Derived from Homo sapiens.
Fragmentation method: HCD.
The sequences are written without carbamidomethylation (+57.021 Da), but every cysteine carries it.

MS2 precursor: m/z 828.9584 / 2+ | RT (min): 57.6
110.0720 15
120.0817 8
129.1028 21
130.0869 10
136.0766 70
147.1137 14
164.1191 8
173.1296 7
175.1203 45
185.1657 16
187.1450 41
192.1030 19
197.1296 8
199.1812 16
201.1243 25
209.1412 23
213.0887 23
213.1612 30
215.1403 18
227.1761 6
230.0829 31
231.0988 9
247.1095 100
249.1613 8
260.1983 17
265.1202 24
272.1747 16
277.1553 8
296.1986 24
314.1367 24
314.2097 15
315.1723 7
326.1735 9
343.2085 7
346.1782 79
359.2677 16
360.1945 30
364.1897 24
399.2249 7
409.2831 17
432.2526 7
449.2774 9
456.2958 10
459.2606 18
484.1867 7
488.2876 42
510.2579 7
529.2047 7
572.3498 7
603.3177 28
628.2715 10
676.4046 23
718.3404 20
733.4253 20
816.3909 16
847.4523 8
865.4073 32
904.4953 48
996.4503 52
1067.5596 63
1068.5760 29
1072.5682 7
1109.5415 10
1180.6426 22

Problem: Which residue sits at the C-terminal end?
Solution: It is lysine (K).

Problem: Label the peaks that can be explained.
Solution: b2-H2O 247.1095 | b3-H2O 346.1782 | imm(Y) 136.0766 | y10 1067.5596 | y9 904.4953 | internal-VL 213.1612 | internal-TV 201.1243 | internal-TVL-H2O 296.1986 | b2 265.1202 | b3 364.1897 | y6 676.4046 | y11 1180.6426 | y1-H2O 129.1028 | y7 733.4253 | b4-H2O 459.2606 | y2 260.1983 | y3 359.2677 | internal-VL-CO 185.1657 | internal-LL-CO 199.1812 | internal-TVL 314.2097 | y1 147.1137 | y1-NH3 130.0869 | internal-LY-CO 249.1613 | internal-LY 277.1553 | b5-H2O 572.3498 | internal-TV-CO 173.1296 | internal-LL 227.1761

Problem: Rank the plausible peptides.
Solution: YTVLLYGNGPGYVLK [99%]

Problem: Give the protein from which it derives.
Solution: Alkaline phosphatase, placental type (ALPP, P05187), residues 410 to 424; it is shared, with other genes numbering 1.

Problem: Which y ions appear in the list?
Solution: y1, y2, y3, y6, y7, y9, y10 and y11.

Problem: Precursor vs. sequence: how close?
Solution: Computed m/z 828.9534, giving +6.0 ppm error.